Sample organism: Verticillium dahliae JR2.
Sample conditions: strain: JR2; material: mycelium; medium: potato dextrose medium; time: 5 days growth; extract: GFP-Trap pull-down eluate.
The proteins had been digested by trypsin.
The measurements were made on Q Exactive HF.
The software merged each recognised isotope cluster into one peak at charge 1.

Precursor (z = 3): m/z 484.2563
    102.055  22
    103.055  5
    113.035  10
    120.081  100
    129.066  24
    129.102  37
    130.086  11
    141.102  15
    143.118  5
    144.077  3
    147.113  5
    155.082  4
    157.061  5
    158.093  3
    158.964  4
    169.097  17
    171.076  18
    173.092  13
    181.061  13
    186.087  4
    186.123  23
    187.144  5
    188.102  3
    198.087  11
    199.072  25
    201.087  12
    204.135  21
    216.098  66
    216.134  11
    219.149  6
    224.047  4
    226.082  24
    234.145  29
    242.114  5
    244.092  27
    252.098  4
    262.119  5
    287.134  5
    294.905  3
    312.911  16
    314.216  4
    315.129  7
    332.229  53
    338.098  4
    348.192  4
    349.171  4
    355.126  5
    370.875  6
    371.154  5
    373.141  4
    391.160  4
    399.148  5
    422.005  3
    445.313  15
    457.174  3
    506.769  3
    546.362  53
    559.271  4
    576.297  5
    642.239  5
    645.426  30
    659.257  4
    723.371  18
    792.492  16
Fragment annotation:
m/z 147.113: y1 +K
m/z 332.229: y2 +K(+57.02)
m/z 445.313: y3 +I
m/z 546.362: y4 +T
m/z 645.426: y5 +V
m/z 792.492: y6 +F
m/z 216.098: b2 +TN
m/z 287.134: b3 +A
m/z 659.257: b6 +ENE
m/z 129.102: y1-H2O
m/z 130.086: y1-NH3
m/z 314.216: y5-H2O++
m/z 198.087: b2-H2O
m/z 199.072: b2-NH3
m/z 399.148: b4-NH3
m/z 642.239: b6-NH3
m/z 188.102: a2
m/z 158.093: internal NA-CO
m/z 173.092: internal AE-CO
m/z 186.087: internal NA
m/z 201.087: internal AE
m/z 226.082: internal EN-H2O
m/z 244.092: internal EN
m/z 315.129: internal NAE
m/z 348.192: internal FVT
m/z 391.160: internal NEF
m/z 102.055: Imm-E
m/z 120.081: Imm-F
First choice: TNAENEFVTIK(+57.02)K
Match probability: 75%
Precursor neutral mass: 1449.747 Da